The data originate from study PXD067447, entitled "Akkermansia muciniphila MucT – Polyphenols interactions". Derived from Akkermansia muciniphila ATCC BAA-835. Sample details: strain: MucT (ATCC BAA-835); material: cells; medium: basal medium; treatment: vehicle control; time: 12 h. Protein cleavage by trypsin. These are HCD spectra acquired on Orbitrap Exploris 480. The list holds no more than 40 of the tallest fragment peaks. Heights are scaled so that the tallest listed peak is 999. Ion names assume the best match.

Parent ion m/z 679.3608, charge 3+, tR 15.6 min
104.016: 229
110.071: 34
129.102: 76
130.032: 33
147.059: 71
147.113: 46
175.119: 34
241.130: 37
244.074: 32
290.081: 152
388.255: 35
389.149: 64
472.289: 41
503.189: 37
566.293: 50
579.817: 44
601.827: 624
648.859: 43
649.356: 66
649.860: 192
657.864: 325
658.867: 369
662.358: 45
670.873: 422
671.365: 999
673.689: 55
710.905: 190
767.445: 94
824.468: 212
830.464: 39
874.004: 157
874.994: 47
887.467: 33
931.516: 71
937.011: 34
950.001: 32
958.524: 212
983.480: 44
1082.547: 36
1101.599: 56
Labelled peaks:
- 147.113: y1 +K
- 388.255: y4 +LGA
- 710.905: y13^2
- 767.445: y14^2 +I
- 824.468: y15^2 +N
- 874.004: y16^2 +V
- 931.516: y17^2 +D
- 290.081: b2 +C[Propionamide]D
- 389.149: b3 +V
- 503.189: b4 +N
- 129.102: y1-H2O
- 147.059: a1
- 673.689: prec-NH3^3
- 110.071: H immonium
Hits:
1. C[Propionamide]DVNISLRPHGQKELGAK (prob. 40%)
Measured neutral mass: 2035.061 Da